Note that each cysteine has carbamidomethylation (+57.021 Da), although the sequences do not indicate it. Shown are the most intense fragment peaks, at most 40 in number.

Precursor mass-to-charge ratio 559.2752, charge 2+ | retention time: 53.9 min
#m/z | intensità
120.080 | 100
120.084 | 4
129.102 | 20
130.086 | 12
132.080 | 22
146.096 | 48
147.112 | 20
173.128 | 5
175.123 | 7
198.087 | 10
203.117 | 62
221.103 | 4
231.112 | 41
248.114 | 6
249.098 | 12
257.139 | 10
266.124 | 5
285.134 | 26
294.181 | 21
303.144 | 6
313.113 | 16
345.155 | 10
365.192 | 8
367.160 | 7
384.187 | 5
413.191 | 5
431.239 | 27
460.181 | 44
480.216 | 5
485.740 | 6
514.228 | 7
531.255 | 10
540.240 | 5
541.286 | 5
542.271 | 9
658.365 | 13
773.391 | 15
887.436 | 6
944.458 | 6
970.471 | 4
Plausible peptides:
* (+26.02)-FGNDVQHFK: fairly confident, 85%
* other: doubtful, 15%
Modifications: an acetaldehyde adduct on the N-terminus
Precursor error: +0.5 ppm
Explained intensity: 79%
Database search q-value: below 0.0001
Protein's organism: Homo sapiens
Precursor neutral mass: 1116.536 Da
Residues whose order the peaks leave open: V5-Q6
Marked peaks:
- 147.112: y1+
- 294.181: y2+
- 431.239: y3+
- 658.365: y5+
- 773.391: y6+
- 887.436: y7+
- 944.458: y8+
- 231.112: b2+
- 345.155: b3+
- 460.181: b4+
- 129.102: y1-H2O+
- 130.086: y1-NH3+
- 541.286: y4-H2O+
- 542.271: y4-NH3+
- 146.096: a1+
- 203.117: a2+
- 257.139: internal-HF-CO
- 266.124: internal-QH
- 285.134: internal-HF
- 365.192: internal-VQH
- 413.191: internal-QHF
- 480.216: internal-DVQH
- 120.080: F immonium

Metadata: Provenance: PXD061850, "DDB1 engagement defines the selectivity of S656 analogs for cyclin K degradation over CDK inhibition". Species sampled: Homo sapiens. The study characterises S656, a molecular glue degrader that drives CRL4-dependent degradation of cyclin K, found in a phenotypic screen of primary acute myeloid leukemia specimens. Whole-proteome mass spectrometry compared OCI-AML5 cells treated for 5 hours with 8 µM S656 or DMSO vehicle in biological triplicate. Sample conditions: strain: OCI-AML5; material: cells. Peptides were generated by digestion with trypsin. MS2 spectra: HCD, acquired on Q Exactive HF.